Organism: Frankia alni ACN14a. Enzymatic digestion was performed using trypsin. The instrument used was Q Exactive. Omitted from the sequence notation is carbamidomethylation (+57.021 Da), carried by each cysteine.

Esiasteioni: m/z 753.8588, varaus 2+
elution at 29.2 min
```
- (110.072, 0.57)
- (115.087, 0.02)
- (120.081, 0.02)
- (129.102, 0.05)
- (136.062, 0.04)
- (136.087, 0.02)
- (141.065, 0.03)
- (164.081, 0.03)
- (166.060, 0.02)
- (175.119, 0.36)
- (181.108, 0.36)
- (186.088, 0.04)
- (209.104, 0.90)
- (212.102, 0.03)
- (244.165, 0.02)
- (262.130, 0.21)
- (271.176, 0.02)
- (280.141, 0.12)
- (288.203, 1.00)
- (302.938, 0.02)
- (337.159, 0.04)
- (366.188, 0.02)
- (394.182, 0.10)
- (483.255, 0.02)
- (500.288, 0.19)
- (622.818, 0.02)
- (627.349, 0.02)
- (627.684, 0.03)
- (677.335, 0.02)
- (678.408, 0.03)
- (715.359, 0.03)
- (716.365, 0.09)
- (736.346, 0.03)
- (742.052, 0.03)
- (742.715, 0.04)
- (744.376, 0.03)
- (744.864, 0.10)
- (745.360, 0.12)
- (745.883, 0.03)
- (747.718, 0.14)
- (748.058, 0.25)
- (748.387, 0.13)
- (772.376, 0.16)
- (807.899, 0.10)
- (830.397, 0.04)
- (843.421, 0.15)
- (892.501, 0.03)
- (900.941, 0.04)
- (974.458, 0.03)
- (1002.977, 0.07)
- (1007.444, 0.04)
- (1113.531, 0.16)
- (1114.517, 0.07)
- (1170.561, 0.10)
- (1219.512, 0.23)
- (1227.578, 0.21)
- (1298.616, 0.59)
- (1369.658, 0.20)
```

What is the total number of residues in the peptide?
14 residues.

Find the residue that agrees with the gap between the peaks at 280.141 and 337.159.
Between the peaks lies a gap of 57.018, matching glycine (G), for which the residue mass is 57.021.

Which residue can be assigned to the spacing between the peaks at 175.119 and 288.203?
Observed 113.084, residue mass 113.084, matched to leucine or isoleucine (L/I).

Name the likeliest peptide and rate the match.
#1 HAAGGPWNSEPDIR (99%)

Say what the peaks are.
imm(H) (110.072), y1 (175.119), a2 (181.108), internal-AGG (186.088), b2 (209.104), internal-GGP (212.102), b3-18 (262.130), y2-17 (271.176), b3 (280.141), y2 (288.203), b4 (337.159), a5 (366.188), b5 (394.182), y4-17 (483.255), y4 (500.288), y6 (716.365), p-18^2+ (744.864), p-18^2+ 13C (745.360), y7 (830.397), b10 (1007.444), y9 (1113.531), y10 (1170.561), b12 (1219.512), y11 (1227.578), y12 (1298.616), y13 (1369.658)

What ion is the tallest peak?
At m/z 288.203: y2, corresponding to the last 2 residues (IR), charge 1+.